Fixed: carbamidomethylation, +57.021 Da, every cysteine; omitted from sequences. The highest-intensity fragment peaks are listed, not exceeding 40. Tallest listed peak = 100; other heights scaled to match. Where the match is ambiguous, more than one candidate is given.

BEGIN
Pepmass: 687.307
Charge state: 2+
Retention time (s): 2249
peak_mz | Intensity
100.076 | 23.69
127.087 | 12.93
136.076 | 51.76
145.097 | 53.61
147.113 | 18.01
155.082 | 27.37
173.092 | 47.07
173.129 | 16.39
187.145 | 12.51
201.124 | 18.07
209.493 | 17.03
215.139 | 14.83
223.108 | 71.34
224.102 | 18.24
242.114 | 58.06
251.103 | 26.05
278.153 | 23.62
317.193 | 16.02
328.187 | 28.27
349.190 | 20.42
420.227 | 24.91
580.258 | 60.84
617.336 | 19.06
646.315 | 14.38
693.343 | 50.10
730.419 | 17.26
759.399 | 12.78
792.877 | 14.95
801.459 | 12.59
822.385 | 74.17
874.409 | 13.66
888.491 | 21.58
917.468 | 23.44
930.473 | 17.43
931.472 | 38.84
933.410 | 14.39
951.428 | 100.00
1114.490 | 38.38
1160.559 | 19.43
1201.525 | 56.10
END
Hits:
#1 ATSYEEICAAMK [99%]
Mods: only the fixed ones | Formula: C57H92N14O21S2 | Matched intensity: 67% | Bonds covered: 10 of 11 | Protein match: Glyceraldehyde-3-phosphate dehydrogenase 1 (gap1, P49433) | Position in protein: 253-264 | Measured neutral mass: 1372.599 Da | Residues whose order the peaks leave open: A1-T2
Annotated peaks: 136.076 is imm(Y), 145.097 is a2, 147.113 is y1, 155.082 is b2-H2O, 173.092 is b2, 223.108 is internal-SY-CO, 242.114 is b3-H2O, 251.103 is internal-SY, 278.153 is y2, 349.190 is y3, 420.227 is y4, 580.258 is y5, 693.343 is y6, 822.385 is y7, 933.410 is y8-H2O, 951.428 is y8, 1114.490 is y9, 1201.525 is y10

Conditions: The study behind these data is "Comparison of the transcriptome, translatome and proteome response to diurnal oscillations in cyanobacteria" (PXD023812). The sample was sourced from Synechocystis sp. PCC 6803 substr. GT-I. Conditions of this sample: strain: PCC 6803 substrain GT-I; material: cells; medium: BG-11; setting: turbidostat photobioreactor, artificial day-night light regime, 7% CO2. Proteins were digested with trypsin. The instrument in this experiment was Q Exactive HF; ions were fragmented by HCD.